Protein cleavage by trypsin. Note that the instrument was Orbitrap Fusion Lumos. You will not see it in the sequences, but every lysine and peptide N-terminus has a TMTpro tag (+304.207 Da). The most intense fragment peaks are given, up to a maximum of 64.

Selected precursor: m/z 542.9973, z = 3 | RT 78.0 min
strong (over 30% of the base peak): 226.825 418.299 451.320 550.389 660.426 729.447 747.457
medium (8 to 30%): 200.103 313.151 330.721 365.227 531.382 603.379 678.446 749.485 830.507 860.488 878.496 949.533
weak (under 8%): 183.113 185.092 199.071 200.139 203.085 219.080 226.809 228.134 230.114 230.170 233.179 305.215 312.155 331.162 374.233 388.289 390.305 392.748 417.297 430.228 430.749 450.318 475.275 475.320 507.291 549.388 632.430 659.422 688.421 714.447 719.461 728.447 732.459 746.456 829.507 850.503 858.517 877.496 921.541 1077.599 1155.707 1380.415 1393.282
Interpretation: ILESMAQVK
Estimated confidence: 0.99
PTMs: only the fixed ones
Formula: C60[13C]14H129N13[15N]4O20S
Bonds covered: 8 of 8
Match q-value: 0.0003
Stretches of unproven order: none
Fragment ions: [(200.103, "internal-AQ"), (200.139, "internal-QV-CO"), (203.085, "internal-MA"), (219.080, "internal-SM"), (228.134, "internal-QV"), (305.215, "whole tag"), (390.305, "a1"), (418.299, "b1"), (451.320, "y1"), (475.275, "y6-H2O++"), (531.382, "b2"), (550.389, "y2"), (632.430, "a3"), (660.426, "b3"), (678.446, "y3"), (719.461, "a4"), (729.447, "b4-H2O"), (732.459, "y4-NH3"), (747.457, "b4"), (749.485, "y4"), (850.503, "a5"), (860.488, "b5-H2O"), (878.496, "b5"), (921.541, "a6"), (949.533, "b6"), (1077.599, "b7")]